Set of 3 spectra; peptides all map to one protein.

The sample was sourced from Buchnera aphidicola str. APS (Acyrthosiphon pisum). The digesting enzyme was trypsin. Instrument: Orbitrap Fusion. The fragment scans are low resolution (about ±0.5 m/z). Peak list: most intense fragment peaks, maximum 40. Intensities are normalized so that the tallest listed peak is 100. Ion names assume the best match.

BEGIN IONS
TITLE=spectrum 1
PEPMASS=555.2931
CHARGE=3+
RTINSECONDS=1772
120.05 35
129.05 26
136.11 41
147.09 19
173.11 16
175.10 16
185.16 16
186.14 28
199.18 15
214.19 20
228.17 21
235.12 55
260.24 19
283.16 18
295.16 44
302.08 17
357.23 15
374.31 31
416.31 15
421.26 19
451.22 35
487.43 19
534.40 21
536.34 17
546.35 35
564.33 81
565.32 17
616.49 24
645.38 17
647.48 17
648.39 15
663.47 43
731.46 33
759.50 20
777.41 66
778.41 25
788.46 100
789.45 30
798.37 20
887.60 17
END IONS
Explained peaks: 129.05 y1-H2O, 147.09 y1, 235.12 b2, 260.24 y2, 357.23 y3-NH3, 374.31 y3, 451.22 b4, 487.43 y4, 536.34 a5, 546.35 b5-H2O, 564.33 b5, 565.32 b5 13C, 616.49 y5, 645.38 b6-H2O, 663.47 b6, 731.46 y6, 759.50 b14(2+), 777.41 b7, 778.41 b7 13C, 788.46 y7, 789.45 y7 13C, 887.60 y8
Likeliest peptide: HPSEIVNVGDEINIK (confidence 99%)

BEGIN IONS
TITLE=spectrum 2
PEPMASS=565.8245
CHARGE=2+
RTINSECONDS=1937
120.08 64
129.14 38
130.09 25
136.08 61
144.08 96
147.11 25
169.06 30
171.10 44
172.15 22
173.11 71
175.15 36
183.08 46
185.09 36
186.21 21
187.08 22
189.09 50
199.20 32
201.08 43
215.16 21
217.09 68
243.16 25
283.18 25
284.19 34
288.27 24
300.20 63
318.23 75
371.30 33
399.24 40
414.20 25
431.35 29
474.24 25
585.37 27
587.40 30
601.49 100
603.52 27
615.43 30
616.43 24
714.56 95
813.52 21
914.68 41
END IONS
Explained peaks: 129.14 y1-H2O, 147.11 y1, 189.09 a2, 199.20 b2-H2O, 217.09 b2, 300.20 b3-H2O or y3-H2O, 318.23 y3 or b3, 399.24 b4-H2O, 431.35 y4, 587.40 b6, 601.49 y6, 714.56 y7, 813.52 b8 or y8, 914.68 y9
Likeliest peptide: SETVIGIINGK (confidence 99%)

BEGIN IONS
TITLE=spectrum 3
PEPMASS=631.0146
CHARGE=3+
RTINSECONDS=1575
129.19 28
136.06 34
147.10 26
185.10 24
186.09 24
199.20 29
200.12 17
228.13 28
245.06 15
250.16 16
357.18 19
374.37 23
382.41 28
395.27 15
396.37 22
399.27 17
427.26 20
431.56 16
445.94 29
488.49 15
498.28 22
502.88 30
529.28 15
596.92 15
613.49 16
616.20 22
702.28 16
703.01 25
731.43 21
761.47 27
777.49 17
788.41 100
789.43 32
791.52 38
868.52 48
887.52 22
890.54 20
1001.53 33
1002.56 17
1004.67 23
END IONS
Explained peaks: 129.19 y1-H2O, 147.10 y1, 228.13 b2, 357.18 y3-NH3, 374.37 y3, 396.37 b7(2+), 445.94 b8(2+), 502.88 b9(2+), 703.01 b13(2+), 731.43 y6, 788.41 y7, 789.43 y7 13C, 791.52 b7, 887.52 y8, 890.54 b8, 1001.53 y9, 1002.56 y9 13C, 1004.67 b9
Likeliest peptide: VKHPSEIVNVGDEINIK (confidence 99%)

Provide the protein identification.
Small ribosomal subunit protein bS1 (rpsA, P57395).

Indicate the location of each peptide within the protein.
SETVIGIINGK (105-115), VKHPSEIVNVGDEINIK (228-244), HPSEIVNVGDEINIK (230-244).

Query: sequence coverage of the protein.
5% of the sequence (28 out of 558 residues).